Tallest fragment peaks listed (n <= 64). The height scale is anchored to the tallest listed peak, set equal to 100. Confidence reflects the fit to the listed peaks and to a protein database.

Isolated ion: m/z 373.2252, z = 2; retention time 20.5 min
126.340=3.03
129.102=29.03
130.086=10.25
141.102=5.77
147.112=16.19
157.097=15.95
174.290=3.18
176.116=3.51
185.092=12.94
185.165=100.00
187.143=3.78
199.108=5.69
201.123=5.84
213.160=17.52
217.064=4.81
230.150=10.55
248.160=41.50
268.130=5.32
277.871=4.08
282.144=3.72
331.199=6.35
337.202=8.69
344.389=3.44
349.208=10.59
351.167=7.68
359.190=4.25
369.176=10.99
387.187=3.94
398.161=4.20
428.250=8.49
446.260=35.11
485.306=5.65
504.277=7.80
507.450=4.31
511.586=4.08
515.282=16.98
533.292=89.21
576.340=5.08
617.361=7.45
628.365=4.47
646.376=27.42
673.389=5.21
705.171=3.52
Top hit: VISPTTK
Reliability: very strong
Mods: none
Monoisotopic mass: 744.4382 Da
Matched intensity: 80%
Bonds covered: 6 of 6
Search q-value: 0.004
From protein: Sedoheptulose-1,7-bisphosphatase, chloroplastic (AXG93_868s1570, A0A176VK27)
Location: 317-323
Cleavage: one end was not made by the enzyme
Fragment annotation:
y1	147.112
y2	248.160
y3	349.208
y4	446.260
y5	533.292
y6	646.376
b2	213.160
y1-H2O	129.102
y1-NH3	130.086
y2-H2O	230.150
y3-H2O	331.199
y4-H2O	428.250
y5-H2O	515.282
y6-H2O	628.365
a2	185.165
int(SP-CO)	157.097
int(SP)	185.092
int(PT)	199.108
int(IS)	201.123
int(SPTT)	387.187

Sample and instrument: Derived from Marchantia polymorpha. Digestion of the proteins employed trypsin. For these measurements the instrument was Orbitrap Exploris 480 and fragmentation was done by HCD.